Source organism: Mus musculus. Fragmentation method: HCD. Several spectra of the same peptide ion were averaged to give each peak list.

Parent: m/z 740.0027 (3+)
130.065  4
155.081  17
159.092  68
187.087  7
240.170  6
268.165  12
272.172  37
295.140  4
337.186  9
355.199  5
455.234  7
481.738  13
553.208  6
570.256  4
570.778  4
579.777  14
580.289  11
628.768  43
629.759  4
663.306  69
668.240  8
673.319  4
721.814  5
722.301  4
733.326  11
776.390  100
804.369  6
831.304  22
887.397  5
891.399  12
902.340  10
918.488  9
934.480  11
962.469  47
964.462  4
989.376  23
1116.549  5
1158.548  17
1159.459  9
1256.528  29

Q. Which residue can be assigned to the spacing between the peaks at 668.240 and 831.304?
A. For a gap of 163.064, the match is tyrosine (Y), with residue mass 163.063.

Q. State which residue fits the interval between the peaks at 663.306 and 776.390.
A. With a residue mass of 113.084, leucine or isoleucine (L/I) matches the gap of 113.084.

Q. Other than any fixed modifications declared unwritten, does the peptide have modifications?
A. Yes, this peptide carries an iTRAQ 4-plex tag on the N-terminus and phosphorylation on S17.

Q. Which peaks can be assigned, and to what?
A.
- int. PG, 155.081
- imm(W), 159.092
- int. PGL, 268.165
- y2, 272.172
- int. PGLS, 355.199
- y4-H3PO4, 455.234
- y4, 553.208
- y11-H3PO4^2, 579.777
- y11^2, 628.768
- b6, 663.306
- y5, 668.240
- y12^2, 721.814
- y6-H3PO4, 733.326
- b7, 776.390
- y7-H3PO4, 804.369
- y6, 831.304
- y8-H3PO4, 891.399
- y7, 902.340
- a8, 934.480
- b8, 962.469
- y8, 989.376
- b10, 1116.549
- y11-H3PO4, 1158.548
- y11, 1256.528

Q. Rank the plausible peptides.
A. (+144.10)-SATSGDIWPGLSAYDNS(+79.97)PR
Est. probability: 99%